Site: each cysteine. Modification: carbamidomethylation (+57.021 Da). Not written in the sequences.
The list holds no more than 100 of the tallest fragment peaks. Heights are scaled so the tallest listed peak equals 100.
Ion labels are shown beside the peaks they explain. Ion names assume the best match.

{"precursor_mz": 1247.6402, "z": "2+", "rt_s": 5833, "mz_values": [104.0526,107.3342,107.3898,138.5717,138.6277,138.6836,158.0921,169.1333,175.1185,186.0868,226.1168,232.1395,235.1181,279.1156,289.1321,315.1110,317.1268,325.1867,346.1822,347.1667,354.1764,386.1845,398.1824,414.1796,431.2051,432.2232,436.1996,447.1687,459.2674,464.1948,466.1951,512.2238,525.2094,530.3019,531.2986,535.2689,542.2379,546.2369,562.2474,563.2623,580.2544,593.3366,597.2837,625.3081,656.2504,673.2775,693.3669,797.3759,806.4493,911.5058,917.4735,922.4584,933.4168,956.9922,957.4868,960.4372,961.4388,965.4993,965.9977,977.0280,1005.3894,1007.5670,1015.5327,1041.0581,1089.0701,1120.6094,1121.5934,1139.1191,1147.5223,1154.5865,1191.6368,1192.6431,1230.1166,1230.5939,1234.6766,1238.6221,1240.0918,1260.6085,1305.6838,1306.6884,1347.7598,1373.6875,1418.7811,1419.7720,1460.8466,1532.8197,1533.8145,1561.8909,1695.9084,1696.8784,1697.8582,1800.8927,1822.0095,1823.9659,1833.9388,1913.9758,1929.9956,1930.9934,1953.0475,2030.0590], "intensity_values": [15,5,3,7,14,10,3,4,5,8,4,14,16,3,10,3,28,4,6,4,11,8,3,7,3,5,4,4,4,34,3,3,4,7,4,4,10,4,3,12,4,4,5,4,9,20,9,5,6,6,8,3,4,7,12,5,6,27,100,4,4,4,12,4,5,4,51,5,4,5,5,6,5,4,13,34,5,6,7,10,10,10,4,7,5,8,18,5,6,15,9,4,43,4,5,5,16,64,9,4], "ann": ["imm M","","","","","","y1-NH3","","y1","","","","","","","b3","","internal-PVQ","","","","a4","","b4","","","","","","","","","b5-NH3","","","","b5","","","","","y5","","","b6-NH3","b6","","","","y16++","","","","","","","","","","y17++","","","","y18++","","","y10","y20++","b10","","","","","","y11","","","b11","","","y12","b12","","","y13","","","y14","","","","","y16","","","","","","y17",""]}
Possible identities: {"CGPVQMPYTLLLPSSKEGLTFR": "secure"}
Formula: C112H180N28O32S2
Precursor error: -4.1 ppm
Share of listed intensity explained: 27%
Measured neutral mass: 2493.266 Da
Residues the ladder does not order: C1-G2, P7-Y8, P13-E17, G18-F21
Likely also present: NAMFVPHYNLNANSIIYALNGR (2+, m/z 1246.63): b2 186.0868, y2 232.1395, b3 317.1268, y3 346.1822, y4 459.2674, b4 464.1948, y5 530.3019, b5 563.2623, y6 693.3669, b7 797.3759, y7 806.4493, b8 960.4372, y10 1120.6094, y12 1305.6838, y13 1418.7811, y14 1532.8197, y17 1929.9956

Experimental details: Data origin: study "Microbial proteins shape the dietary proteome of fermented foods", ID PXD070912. Conditions of this sample: material: tempeh; extract: SDS lysate, S-Trap tryptic peptides. Proteolysis was carried out with trypsin. Instrument used: Orbitrap Exploris 480. Fragmentation used: HCD.